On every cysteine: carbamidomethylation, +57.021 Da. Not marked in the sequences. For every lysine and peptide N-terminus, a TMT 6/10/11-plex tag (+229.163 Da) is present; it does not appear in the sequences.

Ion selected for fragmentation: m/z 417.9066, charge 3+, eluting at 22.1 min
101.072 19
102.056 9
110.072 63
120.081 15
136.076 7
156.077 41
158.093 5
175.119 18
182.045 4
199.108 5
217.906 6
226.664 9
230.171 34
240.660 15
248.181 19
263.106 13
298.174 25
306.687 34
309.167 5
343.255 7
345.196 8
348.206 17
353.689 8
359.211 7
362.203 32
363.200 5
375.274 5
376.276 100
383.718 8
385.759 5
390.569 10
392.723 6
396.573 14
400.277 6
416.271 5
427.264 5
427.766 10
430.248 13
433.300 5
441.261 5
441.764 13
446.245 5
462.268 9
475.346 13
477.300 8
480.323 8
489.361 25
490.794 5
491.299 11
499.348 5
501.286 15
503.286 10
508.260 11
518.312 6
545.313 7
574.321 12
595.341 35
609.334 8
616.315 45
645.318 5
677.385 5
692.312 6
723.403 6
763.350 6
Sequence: EAADM[Oxidation]LK
Match probability: 99%
Modified residues: oxidation on M5; Formula: C48[13C]8H96N10[15N]2O17S; Monoisotopic mass: 1250.6946 Da; Precursor error: +2.7 ppm; Bonds covered: 6 of 6; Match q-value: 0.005; Protein match: Dynamin-1-like protein (Dnm1l, O35303); Observed mass: 1250.698 Da; Residues the ladder does not order: none
Ions assigned:
102.056: immonium E
230.171: whole tag
359.211: b1
376.276: y1
396.573: prec-CH4SO 3+
430.248: b2
489.361: y2
501.286: b3
616.315: b4
763.350: b5

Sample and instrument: Derived from Rattus norvegicus. Experimental condition: material: adenohypophysis; multiplexed conditions: negative control and GnRH (gonadorelin) treated. Enzymatic digestion was performed using trypsin. Fragment spectra were generated by HCD and measured on Q Exactive HF.